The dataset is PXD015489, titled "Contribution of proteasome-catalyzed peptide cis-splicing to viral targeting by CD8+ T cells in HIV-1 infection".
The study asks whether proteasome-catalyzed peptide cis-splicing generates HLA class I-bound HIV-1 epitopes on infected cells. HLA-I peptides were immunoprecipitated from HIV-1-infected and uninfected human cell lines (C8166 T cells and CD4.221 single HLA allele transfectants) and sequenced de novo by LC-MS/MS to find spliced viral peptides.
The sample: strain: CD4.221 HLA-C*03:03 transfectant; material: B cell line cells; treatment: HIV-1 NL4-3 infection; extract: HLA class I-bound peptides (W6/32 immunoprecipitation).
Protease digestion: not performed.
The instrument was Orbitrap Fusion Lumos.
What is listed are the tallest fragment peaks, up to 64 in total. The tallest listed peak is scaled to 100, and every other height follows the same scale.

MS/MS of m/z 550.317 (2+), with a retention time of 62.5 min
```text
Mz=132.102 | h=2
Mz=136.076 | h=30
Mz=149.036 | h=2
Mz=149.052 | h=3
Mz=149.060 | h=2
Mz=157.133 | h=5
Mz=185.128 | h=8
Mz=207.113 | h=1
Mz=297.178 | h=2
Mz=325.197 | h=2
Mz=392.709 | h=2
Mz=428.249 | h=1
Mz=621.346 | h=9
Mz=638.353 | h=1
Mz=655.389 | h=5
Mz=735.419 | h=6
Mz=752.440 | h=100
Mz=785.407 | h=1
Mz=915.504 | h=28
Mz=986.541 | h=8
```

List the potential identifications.
LAYPARPAQL (prob. 99%)

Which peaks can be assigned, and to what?
y(7) (752.440); immonium Y (136.076); y(8) (915.504); int(PARPAQ) (621.346); b(2) (185.128); y(9) (986.541); y(7)-NH3 (735.419); y(6) (655.389); a(2) (157.133); int(PAR) (325.197); y(1) (132.102); y(4) (428.249)